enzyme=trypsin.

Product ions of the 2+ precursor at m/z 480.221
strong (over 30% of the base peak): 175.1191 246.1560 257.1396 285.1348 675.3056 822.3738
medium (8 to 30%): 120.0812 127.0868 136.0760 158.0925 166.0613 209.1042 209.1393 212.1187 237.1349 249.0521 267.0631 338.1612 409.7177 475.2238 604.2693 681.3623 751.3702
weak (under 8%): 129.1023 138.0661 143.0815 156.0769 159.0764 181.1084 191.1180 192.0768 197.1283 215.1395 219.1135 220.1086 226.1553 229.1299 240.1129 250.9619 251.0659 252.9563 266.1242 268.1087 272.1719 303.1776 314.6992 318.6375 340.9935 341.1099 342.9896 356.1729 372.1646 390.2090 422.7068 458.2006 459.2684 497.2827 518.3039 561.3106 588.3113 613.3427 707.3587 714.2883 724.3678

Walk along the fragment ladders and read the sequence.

Charge 2+ and m/z 480.221 put the neutral mass of the precursor at 958.427 Da.

y ions in order from the C-terminus, measured from water plus a proton (19.018):
y1 175.1191: +156.1013 = R
y2 246.1560: +71.0369 = A
y? 475.2238: +229.0678 = a gap consistent with D + N
y? 604.2693: +129.0455 = E
y? 675.3056: +71.0363 = A
y? 822.3738: +147.0682 = F
Whole peptide (MH+) minus the last y ion: 137.06 = H

b ions: N-terminus first, starting mass one proton (1.007):
b2 285.1348: +284.1275 = a gap consistent with F + H
b3 356.1729: +71.0381 = A
b? 714.2883: +358.1154 = a gap that this step does not resolve
From the last b ion up to MH+ less water: 227.14 = a gap consistent with A + R, or L/I + N, or Q + V

Sequence with mass gaps: HFAE[229.0678]AR.

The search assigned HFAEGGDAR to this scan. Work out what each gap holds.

229.0678 Da is GGD, whose residues add up to 229.070.
Calculated mass 958.426 Da; observed 958.427 Da.

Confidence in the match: 99%
Annotated peaks:
m/z 246.16: y2
m/z 257.14: a2
m/z 675.31: y7
m/z 285.13: b2
m/z 822.37: y8
m/z 175.12: y1
m/z 475.22: y5
m/z 158.09: y1-NH3
m/z 604.27: y6
m/z 120.08: Imm-F
m/z 229.13: y2-NH3
m/z 714.29: b7
m/z 356.17: b3
m/z 191.12: int(FA-CO)
m/z 219.11: int(FA)
m/z 458.20: y5-NH3